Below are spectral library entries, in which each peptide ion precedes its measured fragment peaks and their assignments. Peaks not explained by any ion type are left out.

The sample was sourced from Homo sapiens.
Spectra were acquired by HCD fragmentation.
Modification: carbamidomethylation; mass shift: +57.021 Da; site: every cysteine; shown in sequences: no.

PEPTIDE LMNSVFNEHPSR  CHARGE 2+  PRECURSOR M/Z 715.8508
110.072	13	H immonium
120.082	19	F immonium
175.120	17	y1
217.138	16	a2
245.132	36	b2
359.205	52	y3
496.264	39	y4
739.352	37	y6
886.419	100	y7
985.479	15	y8
1072.519	30	y9
1186.566	37	y10
ID confidence: 99%

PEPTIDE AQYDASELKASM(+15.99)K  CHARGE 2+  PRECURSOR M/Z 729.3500
129.102	22	y1-H2O
136.076	17	Y immonium
147.113	13	y1
183.077	37	b2-NH3
200.103	100	b2
381.181	11	y3
388.220	13	y4-CH4SO
452.218	16	y4
580.313	15	y5
685.320	12	y12-NH3^2+
693.396	13	y6
845.473	20	y8-CH4SO
909.471	22	y8
916.511	19	y9-CH4SO
980.508	19	y9
1031.537	28	y10-CH4SO
1095.534	25	y10
1194.600	38	y11-CH4SO
1258.599	38	y11
ID confidence: 99%